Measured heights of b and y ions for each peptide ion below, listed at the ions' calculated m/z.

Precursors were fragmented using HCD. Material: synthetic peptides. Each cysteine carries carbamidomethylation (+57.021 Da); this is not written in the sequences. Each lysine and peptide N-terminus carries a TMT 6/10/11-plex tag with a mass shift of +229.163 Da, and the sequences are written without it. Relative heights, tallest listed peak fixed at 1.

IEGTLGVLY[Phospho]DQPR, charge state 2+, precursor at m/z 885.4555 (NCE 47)
175.119/1.00 "y1",
272.172/0.65 "y2",
343.254/0.62 "b1",
400.230/0.79 "y3",
472.297/0.45 "b2",
529.318/0.31 "b3",
630.366/0.41 "b4",
743.450/0.22 "b5",
800.472/0.72 "b6",
899.540/0.17 "b7"

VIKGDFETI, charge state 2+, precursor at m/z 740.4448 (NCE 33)
132.102/0.01 "y1",
233.150/0.05 "y2",
329.239/0.15 "b1",
428.805/0.03 "b4 2+",
442.323/0.06 "b2",
486.318/1.00 "b5 2+",
559.852/0.11 "b6 2+",
624.374/0.60 "b7 2+",
674.897/0.34 "b8 2+",
799.581/0.01 "b3",
971.629/0.02 "b5",
1038.567/0.04 "y7",
1151.651/0.06 "y8",
1247.740/0.02 "b7"

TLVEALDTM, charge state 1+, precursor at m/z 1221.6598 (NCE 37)
331.218/0.50 "b1",
444.302/0.79 "b2",
543.370/0.56 "b3",
672.413/1.00 "b4",
743.450/0.48 "b5",
856.534/0.09 "b6",
971.561/0.26 "b7",
1072.609/0.02 "b8"

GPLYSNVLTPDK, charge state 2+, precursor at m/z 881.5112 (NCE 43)
287.192/0.48 "b1",
376.276/1.00 "y1",
384.244/0.12 "b2",
491.303/0.06 "y2",
497.328/0.43 "b3",
588.355/0.61 "y3",
660.392/0.24 "b4",
689.403/0.16 "y4",
747.424/0.14 "b5",
802.487/0.08 "y5",
861.467/0.45 "b6",
901.556/0.02 "y6",
960.535/0.20 "b7",
1073.619/0.10 "b8",
1102.631/0.02 "y8",
1174.667/0.04 "b9",
1386.747/0.01 "b11"

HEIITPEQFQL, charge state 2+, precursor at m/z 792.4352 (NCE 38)
132.102/0.05 "y1",
260.160/0.09 "y2",
367.229/0.26 "b1",
407.229/0.03 "y3",
412.247/0.10 "b5 2+",
460.774/0.05 "b6 2+",
496.272/0.86 "b2",
525.295/0.06 "b7 2+",
589.324/0.04 "b8 2+",
609.356/1.00 "b3",
662.859/0.03 "b9 2+",
722.440/0.93 "b4",
761.383/0.03 "y6",
823.488/0.97 "b5",
1049.583/0.24 "b7",
1177.641/0.15 "b8",
1324.710/0.03 "b9"

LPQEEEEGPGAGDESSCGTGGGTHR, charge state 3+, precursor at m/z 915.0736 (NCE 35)
175.119/1.00 "y1",
312.178/0.18 "y2",
343.254/0.87 "b1",
527.268/0.17 "y5",
568.366/0.47 "b3",
584.290/0.38 "y6",
685.338/0.12 "y7",
697.408/0.60 "b4",
742.359/0.38 "y8",
801.832/0.16 "y17 2+",
826.451/0.52 "b5",
902.390/0.30 "y9",
955.493/0.54 "b6",
989.422/0.42 "y10",
1076.454/0.52 "y11",
1084.536/0.63 "b7",
1141.557/0.81 "b8",
1205.496/0.28 "y12",
1295.632/0.12 "b10",
1320.523/0.15 "y13",
1377.545/0.53 "y14",
1448.582/0.23 "y15",
1505.603/0.19 "y16"

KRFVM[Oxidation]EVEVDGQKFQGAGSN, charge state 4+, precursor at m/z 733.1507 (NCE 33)
133.061/0.73 "y1",
220.093/0.31 "y2",
277.114/0.24 "y3",
348.151/0.06 "y4",
372.268/0.03 "b2 2+",
405.173/0.27 "y5",
422.586/0.02 "b6 3+",
455.609/0.04 "b7 3+",
498.623/0.21 "b8 3+",
531.646/0.08 "b9 3+",
533.231/0.07 "y6",
569.988/0.23 "b10 3+",
588.995/0.07 "b11 3+",
631.682/0.04 "b12 3+",
633.376/0.13 "b6 2+",
680.300/0.06 "y7",
682.910/0.07 "b7 2+",
747.431/0.36 "b8 2+",
750.768/1.00 "b13 3+",
796.965/0.13 "b9 2+",
799.790/0.53 "b14 3+",
842.477/0.66 "b15 3+",
854.479/0.38 "b10 2+",
861.484/0.33 "b16 3+",
882.990/0.06 "b11 2+",
885.163/0.37 "b17 3+",
904.170/0.22 "b18 3+",
933.181/0.09 "b19 3+",
947.019/0.06 "b12 2+",
1037.558/0.02 "y8"

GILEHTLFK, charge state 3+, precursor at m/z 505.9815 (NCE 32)
287.192/0.01 "b1",
376.276/0.29 "y1",
390.234/0.78 "b5 2+",
400.276/0.10 "b2",
437.771/0.09 "y5 2+",
440.758/0.60 "b6 2+",
497.300/0.08 "b7 2+",
513.360/0.19 "b3",
523.344/1.00 "y2",
570.834/0.03 "b8 2+",
636.428/0.54 "y3",
642.402/0.79 "b4",
737.476/0.34 "y4",
779.461/0.05 "b5",
874.535/0.01 "y5"

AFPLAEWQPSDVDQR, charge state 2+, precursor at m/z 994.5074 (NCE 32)
175.119/0.09 "y1",
301.207/0.45 "b1",
303.178/1.00 "y2",
418.204/0.04 "y3",
448.276/0.66 "b2",
517.273/0.26 "y4",
545.328/0.04 "b3",
632.300/0.02 "y5",
658.413/0.14 "b4",
719.332/0.01 "y6",
729.450/0.15 "b5",
770.873/0.03 "y13 2+",
816.385/0.28 "y7",
844.407/0.04 "y14 2+",
858.492/0.24 "b6",
944.443/0.06 "y8",
1044.572/0.11 "b7",
1130.522/0.16 "y9",
1172.630/0.26 "b8",
1259.565/0.08 "y10",
1330.602/0.08 "y11",
1356.715/0.01 "b10",
1443.686/0.03 "y12",
1471.742/0.07 "b11",
1540.739/0.34 "y13",
1570.810/0.01 "b12",
1685.837/0.10 "b13",
1687.807/0.07 "y14"

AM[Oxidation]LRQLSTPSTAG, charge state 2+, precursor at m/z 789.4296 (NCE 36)
147.076/0.17 "y2",
248.124/0.33 "y3",
301.207/0.42 "b1",
335.156/0.08 "y4",
432.209/1.00 "y5",
523.305/0.17 "b7 2+",
533.257/0.17 "y6",
573.829/0.25 "b8 2+",
665.871/0.33 "b10 2+",
716.395/0.33 "b11 2+",
751.914/0.17 "b12 2+",
1017.532/0.08 "y10",
1130.616/0.17 "y11",
1146.650/0.08 "b8"

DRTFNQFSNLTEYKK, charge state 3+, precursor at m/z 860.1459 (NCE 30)
345.197/0.61 "b1",
367.270/0.12 "y2 2+",
376.276/1.00 "y1",
448.802/0.62 "y3 2+",
496.262/0.12 "b6 2+",
501.298/0.12 "b2",
513.323/0.19 "y4 2+",
563.847/0.28 "y5 2+",
569.796/0.08 "b7 2+",
613.312/0.18 "b8 2+",
620.389/0.24 "y6 2+",
670.333/0.59 "b9 2+",
677.411/0.12 "y7 2+",
720.927/0.18 "y8 2+",
726.875/0.36 "b10 2+",
733.534/0.18 "y2",
777.399/0.24 "b11 2+",
794.461/0.11 "y9 2+",
841.920/0.27 "b12 2+",
863.457/0.12 "b5",
896.597/0.31 "y3",
1025.640/0.18 "y4",
1039.570/0.27 "y13 2+",
1102.081/0.20 "b14 2+",
1117.620/0.16 "y14 2+",
1126.687/0.31 "y5",
1339.659/0.12 "b9"

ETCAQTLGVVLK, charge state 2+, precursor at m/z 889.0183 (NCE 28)
359.213/0.44 "b1",
376.276/1.00 "y1",
460.260/0.20 "b2",
489.360/0.66 "y2",
588.428/0.55 "y3",
620.291/0.20 "b3",
687.497/0.11 "y4",
691.328/0.26 "b4",
744.518/0.68 "y5",
819.387/0.37 "b5",
857.602/0.20 "y6",
920.435/0.32 "b6",
958.650/0.28 "y7",
1033.519/0.31 "b7",
1086.708/0.13 "y8",
1090.540/0.18 "b8",
1157.745/0.09 "y9",
1189.608/0.29 "b9",
1288.677/0.22 "b10",
1317.776/0.07 "y10",
1401.761/0.15 "b11",
1418.824/0.12 "y11"

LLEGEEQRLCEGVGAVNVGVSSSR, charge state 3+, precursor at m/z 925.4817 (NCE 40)
175.119/0.68 "y1",
262.151/0.10 "y2",
343.254/1.00 "b1",
349.183/0.12 "y3",
436.215/0.19 "y4",
456.338/0.32 "b2",
585.381/0.37 "b3",
592.305/0.22 "y6",
592.827/0.08 "b8 2+",
642.402/0.15 "b4",
649.369/0.08 "b9 2+",
691.373/0.14 "y7",
771.445/0.36 "b5",
793.906/0.17 "b11 2+",
805.416/0.25 "y8",
822.417/0.36 "b12 2+",
900.462/0.63 "b14 2+",
904.485/0.16 "y9",
935.980/0.41 "b15 2+",
937.979/0.26 "y18 2+",
975.522/0.12 "y10",
985.514/0.21 "b16 2+",
1002.500/0.15 "y19 2+",
1028.546/0.24 "b7",
1032.543/0.43 "y11",
1042.536/0.37 "b17 2+",
1095.532/0.39 "y21 2+",
1120.581/0.10 "b19 2+",
1188.633/0.40 "y13",
1216.595/0.35 "y23 2+",
1317.676/0.16 "y14",
1477.706/0.15 "y15",
1590.790/0.14 "y16"